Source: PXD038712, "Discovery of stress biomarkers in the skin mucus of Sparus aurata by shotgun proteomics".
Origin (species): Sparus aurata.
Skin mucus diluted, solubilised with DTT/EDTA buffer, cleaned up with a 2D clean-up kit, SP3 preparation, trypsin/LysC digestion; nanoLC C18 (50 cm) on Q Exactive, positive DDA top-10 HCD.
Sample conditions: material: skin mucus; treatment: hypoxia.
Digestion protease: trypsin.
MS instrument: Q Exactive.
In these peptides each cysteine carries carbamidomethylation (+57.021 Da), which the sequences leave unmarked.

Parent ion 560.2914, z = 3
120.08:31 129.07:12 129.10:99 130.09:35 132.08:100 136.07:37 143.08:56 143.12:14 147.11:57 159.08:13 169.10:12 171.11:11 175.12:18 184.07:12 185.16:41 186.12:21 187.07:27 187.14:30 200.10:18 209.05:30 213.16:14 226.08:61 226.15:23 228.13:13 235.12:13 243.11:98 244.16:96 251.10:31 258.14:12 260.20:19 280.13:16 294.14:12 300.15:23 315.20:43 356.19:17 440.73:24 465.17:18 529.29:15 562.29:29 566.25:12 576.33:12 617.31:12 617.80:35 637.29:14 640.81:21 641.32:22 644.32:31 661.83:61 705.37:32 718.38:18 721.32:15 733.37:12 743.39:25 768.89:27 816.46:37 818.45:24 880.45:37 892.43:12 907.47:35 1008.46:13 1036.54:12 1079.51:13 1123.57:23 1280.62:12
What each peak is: 147.11: y1, 260.20: y2, 816.46: y7, 1280.62: y11, 640.81: y11++, 733.37: y13++, 768.89: y14++, 143.08: b2, 129.10: y1-H2O, 130.09: y1-NH3, 186.12: a3, 641.32: y11++ 13C
Peptide call: AAAGKPHDDPSMLQLK (90%)
Modifications: none
Formula: C72H119N21O23S
Mass error: +0.9 ppm
Share of listed intensity explained: 23%
Bonds covered: 6 of 15
Protein match: Talin 1 (TLN1, A0A671YKR0)
Residues: 2102-2117
Organism: Sparus aurata
Neutral mass: 1677.852 Da
Residues whose order the peaks leave open: G4-K5, P6-D9, P10-Q14
Looks chimeric with: NQIAQSGVHVDVDAPK (3+, m/z 559.96): 243.11: b2, 244.16: y2, 315.20: y3, 356.19: b3, 529.29: y5, 644.32: y6, 743.39: y7, 880.45: y8, 1036.54: y10, 1123.57: y11